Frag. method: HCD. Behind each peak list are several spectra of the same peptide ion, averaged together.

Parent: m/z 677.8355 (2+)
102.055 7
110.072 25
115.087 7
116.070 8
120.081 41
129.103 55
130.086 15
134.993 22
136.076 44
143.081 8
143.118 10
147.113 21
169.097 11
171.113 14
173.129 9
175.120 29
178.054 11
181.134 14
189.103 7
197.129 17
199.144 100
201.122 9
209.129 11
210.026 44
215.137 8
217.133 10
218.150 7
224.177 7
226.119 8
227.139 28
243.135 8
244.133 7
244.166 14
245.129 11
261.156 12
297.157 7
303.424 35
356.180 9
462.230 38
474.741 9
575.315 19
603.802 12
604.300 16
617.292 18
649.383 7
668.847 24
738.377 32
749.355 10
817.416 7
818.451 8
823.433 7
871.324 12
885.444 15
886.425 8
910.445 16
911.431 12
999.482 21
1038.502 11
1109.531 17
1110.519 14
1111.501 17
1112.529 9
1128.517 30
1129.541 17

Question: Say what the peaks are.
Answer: 147.113 y(1) +K, 261.156 y(2) +N, 462.230 y(4) +SN, 575.315 y(5) +I, 738.377 y(6) +Y, 885.444 y(7) +F, 999.482 y(8) +N, 1128.517 y(9) +E, 227.139 b(2) +(ac)-AI, 356.180 b(3) +E, 617.292 b(5) +NF, 129.103 y(1)-H2O, 130.086 y(1)-NH3, 1110.519 y(9)-H2O, 1111.501 y(9)-NH3, 209.129 b(2)-H2O, 199.144 a(2), 173.129 internal-IS-CO, 201.122 internal-IS, 215.137 internal-IE-CO, 243.135 internal-IE, 102.055 immonium E, 120.081 immonium F, 136.076 immonium Y

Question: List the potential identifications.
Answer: (ac)-AIENFYISNNK (confidence 99%)

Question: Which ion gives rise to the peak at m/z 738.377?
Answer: Assignment for m/z 738.377: y(6), i.e. the last 6 residues (YISNNK), charge 1+.

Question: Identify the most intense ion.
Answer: The identity of the m/z 199.144 peak is a(2): the first 2 residues (AI), charge 1+, minus CO.

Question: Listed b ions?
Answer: b2, b3 and b5.

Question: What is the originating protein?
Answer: Aspartate ammonia-lyase (aspA, P0AC38), residues 30 to 40.